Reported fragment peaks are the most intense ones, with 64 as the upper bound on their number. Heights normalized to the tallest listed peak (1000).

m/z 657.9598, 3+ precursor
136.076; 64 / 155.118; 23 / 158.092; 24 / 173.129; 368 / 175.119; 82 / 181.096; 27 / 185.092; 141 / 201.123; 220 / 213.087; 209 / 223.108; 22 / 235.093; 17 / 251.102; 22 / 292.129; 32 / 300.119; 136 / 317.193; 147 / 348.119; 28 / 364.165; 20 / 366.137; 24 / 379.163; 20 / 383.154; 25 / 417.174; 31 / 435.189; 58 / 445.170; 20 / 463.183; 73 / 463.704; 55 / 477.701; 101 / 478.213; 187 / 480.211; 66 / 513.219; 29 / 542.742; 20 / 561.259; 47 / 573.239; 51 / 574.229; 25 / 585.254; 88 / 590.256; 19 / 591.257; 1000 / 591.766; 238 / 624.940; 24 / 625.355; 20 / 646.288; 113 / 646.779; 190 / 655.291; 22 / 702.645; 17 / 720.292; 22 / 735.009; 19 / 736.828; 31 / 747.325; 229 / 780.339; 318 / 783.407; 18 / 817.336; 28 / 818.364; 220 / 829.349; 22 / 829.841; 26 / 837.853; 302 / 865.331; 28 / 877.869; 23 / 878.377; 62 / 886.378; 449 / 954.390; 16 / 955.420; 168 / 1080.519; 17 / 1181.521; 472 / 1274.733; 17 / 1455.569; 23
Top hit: VTPDSYQPEHAGEEDAAR (prob. 99%)
Elemental formula: C82H122N24O33 | Monoisotopic mass: 1970.8606 Da | Bonds covered: 14 of 17 | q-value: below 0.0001 | Protein: Two component transcriptional regulator, LuxR family (Pden_2354, A1B4K0) | Protein positions: 146-163 | Organism: Paracoccus denitrificans | Order not fixed by the main ion series: G12-E13, E14-D15
Identified fragments:
- y11++, 591.26
- y11, 1181.52
- y16++, 886.38
- a2, 173.13
- y14++, 780.34
- y15++, 837.85
- y7, 747.33
- y8, 818.36
- b2, 201.12
- int PD, 213.09
- y12-NH3++, 646.78
- y9++, 478.21
- y9, 955.42
- y3, 317.19
- int PD-CO, 185.09
- int PDS, 300.12
- y12-H2O++, 646.29
- y1, 175.12
- int PDSY, 463.18
- imm(Y), 136.08
- y5, 561.26
- int YQ, 292.13
- y13++, 736.83
- y17+++, 624.94
- y1-NH3, 158.09
- y16-NH3++, 877.87
- int SY, 251.10
- y12++, 655.29
- int SY-CO, 223.11
- int SYQ, 379.16
- y10++, 542.74

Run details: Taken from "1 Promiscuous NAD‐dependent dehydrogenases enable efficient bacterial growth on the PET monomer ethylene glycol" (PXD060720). The sample comes from Paracoccus denitrificans SD1. Recorded for this sample: material: cells. Proteins were digested with trypsin. Setup: Orbitrap Exploris 480, HCD.